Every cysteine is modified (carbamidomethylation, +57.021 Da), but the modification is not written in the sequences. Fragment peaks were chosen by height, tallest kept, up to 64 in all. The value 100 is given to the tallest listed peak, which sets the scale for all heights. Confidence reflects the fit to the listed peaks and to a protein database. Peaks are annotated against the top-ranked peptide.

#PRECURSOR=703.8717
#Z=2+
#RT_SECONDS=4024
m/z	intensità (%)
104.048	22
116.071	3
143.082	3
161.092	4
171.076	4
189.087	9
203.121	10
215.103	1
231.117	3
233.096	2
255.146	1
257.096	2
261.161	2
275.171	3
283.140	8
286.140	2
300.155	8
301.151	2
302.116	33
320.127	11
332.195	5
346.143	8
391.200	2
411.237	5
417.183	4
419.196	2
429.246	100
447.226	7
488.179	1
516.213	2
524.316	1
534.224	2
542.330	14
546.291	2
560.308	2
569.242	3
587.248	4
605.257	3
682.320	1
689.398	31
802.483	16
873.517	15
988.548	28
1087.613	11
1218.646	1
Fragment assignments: 429.246 is y5, 302.116 is b3-H2O, 689.398 is y7, 988.548 is y10, 802.483 is y8, 873.517 is y9, 542.330 is y6, 320.127 is b3, 1087.613 is y11, 203.121 is int. MV-CO, 189.087 is b2, 300.155 is int. DAI, 346.143 is int. MVD, 283.140 is int. PGGA, 447.226 is int. DAIF, 332.195 is y4, 161.092 is a2, 171.076 is b2-H2O, 417.183 is int. MVDA, 587.248 is b6-H2O, 231.117 is int. MV, 275.171 is y3, 605.257 is b6, 286.140 is int. VDA, 419.196 is b4, 261.161 is int. IF, 534.224 is b5, 516.213 is b5-H2O, 233.096 is int. TM, 391.200 is a4, 1218.646 is y12, 215.103 is int. VD
Rank 1: STMVDAIFIPGGAK (confidence 0.99)
Modifications: none
Theoretical neutral mass: 1405.7275 Da
Backbone bonds with an ion: 10 of 13
Source protein: Catalase (SMACR_04557, A0A8S8ZIV8)
Location: 643-656
Taxon: Sordaria macrospora
Neutral mass: 1405.729 Da

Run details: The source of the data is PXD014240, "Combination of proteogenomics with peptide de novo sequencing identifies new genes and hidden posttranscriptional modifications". The sample derives from Sordaria macrospora. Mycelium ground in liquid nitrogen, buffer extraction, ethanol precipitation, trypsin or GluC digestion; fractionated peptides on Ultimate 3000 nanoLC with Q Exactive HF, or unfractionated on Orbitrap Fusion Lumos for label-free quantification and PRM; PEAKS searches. Recorded for this sample: strain: R19027 (wild type); genotype: wild type; genome: PRJNA391581; material: mycelium; time: 7 days; medium: BMM liquid medium; method: trypsin digestion, pH 8. Proteolysis: trypsin.